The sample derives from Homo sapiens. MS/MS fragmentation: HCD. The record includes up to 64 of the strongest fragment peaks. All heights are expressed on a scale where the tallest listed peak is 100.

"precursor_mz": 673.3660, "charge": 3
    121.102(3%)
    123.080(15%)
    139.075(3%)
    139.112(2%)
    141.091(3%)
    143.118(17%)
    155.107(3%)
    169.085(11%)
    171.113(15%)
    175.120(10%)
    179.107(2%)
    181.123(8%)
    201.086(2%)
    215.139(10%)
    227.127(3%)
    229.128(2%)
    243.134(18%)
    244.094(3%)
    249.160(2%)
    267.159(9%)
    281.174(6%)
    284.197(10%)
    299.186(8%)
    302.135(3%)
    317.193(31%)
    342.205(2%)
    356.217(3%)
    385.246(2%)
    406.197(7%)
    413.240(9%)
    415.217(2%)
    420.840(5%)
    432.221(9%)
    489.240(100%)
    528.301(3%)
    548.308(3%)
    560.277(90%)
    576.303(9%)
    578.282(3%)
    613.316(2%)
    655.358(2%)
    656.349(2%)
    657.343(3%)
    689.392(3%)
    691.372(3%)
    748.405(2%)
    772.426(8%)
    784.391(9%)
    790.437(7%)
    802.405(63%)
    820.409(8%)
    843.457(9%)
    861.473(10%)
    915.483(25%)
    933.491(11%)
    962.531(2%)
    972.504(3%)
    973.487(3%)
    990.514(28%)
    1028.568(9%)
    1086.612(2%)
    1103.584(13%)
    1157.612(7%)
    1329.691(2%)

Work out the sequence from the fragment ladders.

For the precursor at m/z 673.3660 in charge state 3+, the neutral mass is 2017.076 Da.

y series from the C-terminal end, starting value H2O + H+ (19.018):
y1 175.120: +156.102 = R
y3 317.193: +142.073 = a gap consistent with A + A
y4 432.221: +115.028 = a gap consistent with D
y5 489.240: +57.019 = G
y6 560.277: +71.037 = A
y8 802.405: +242.128 = a gap that could be E + L/I, or K + N
y9 915.483: +113.078 = L/I
y10 1028.568: +113.085 = L/I
y11 1157.612: +129.044 = E
y13 1329.691: +172.079 = a gap that could be A + T
The last y ion falls 688.39 short of MH+, which corresponds to a gap (residues unknown)

b-ion ladder, read starting at the N-terminus, from a single proton (1.007):
b2 171.113: +170.106 = a gap that could be A + V, or G + L/I
b3 284.197: +113.084 = L/I
b4 413.240: +129.043 = E
b5 576.303: +163.063 = Y
b6 689.392: +113.089 = L/I
b7 790.437: +101.045 = T
b8 861.473: +71.036 = A
b9 990.514: +129.041 = E
b10 1103.584: +113.070 = L/I

What the steps support is <gap 170.106>LEYLTAELL<gap 242.128>AG<gap 115.028><gap 142.073>R; they leave the rest open. L is written for L/I.

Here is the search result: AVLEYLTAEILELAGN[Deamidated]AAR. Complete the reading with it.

170.106 Da is AV, whose residues add up to 170.106.
242.128 Da is EL, whose residues add up to 242.127.
115.028 Da is N[Deamidated], whose residues add up to 115.027.
142.073 Da is AA, whose residues add up to 142.074.
The whole peptide comes to 2017.073 Da, against 2017.076 measured.

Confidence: secure
Interpreted peaks: y1 175.120, y3 317.193, y4 432.221, y5 489.240, y6 560.277, y8 802.405, y9 915.483, y10 1028.568, y11 1157.612, y13 1329.691, b2 171.113, b3 284.197, b4 413.240, b5 576.303, b6 689.392, b7 790.437, b8 861.473, b9 990.514, b10 1103.584, y2-NH3 229.128, y8-H2O 784.391, y13-H2O(2+) 656.349, b7-H2O 772.426, b8-H2O 843.457, b9-H2O 972.504, a2 143.118, a4 385.246, a5 548.308, internal AE 201.086, internal LT 215.139, internal LE 243.134, internal AGN[Deamidated] 244.094, internal TAE 302.135, internal EIL 356.217, internal LEY 406.197, internal LTAE 415.217